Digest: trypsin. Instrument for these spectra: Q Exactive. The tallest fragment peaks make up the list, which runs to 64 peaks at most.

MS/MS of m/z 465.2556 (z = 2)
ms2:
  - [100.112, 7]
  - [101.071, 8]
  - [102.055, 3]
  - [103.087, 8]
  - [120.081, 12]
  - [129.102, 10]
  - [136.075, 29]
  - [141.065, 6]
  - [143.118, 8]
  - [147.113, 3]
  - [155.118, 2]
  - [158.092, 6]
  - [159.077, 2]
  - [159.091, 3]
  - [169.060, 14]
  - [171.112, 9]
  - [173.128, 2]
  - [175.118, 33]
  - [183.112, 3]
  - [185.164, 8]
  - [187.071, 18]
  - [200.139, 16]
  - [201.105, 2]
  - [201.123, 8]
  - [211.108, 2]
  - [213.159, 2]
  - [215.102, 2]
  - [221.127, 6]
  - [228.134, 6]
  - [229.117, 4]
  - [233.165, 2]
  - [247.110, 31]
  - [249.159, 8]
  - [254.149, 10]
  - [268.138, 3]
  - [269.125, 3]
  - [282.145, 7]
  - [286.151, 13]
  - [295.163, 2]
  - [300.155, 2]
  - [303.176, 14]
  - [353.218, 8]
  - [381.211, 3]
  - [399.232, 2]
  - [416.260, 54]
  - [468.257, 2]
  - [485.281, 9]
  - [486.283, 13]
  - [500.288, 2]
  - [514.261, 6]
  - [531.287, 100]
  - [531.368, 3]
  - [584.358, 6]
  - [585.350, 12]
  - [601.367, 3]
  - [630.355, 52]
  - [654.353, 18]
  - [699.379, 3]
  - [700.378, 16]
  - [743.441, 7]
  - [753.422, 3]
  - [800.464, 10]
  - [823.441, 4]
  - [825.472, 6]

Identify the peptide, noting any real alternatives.
EGLVDIQR - high

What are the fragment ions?
175.118 is y1, 303.176 is y2, 416.260 is y3, 531.287 is y4, 630.355 is y5, 743.441 is y6, 800.464 is y7, 187.071 is b2, 300.155 is b3, 158.092 is y1-NH3, 286.151 is y2-NH3, 399.232 is y3-NH3, 169.060 is b2-H2O, 282.145 is b3-H2O, 381.211 is b4-H2O, 102.055 is a1, 159.077 is a2, 143.118 is int. GL-CO, 171.112 is int. GL, 185.164 is int. LV-CO, 201.123 is int. DI-CO, 213.159 is int. LV, 215.102 is int. VD, 229.117 is int. DI, 101.071 is Q immonium

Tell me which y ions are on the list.
y1, y2, y3, y4, y5, y6 and y7.

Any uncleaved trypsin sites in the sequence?
It has none.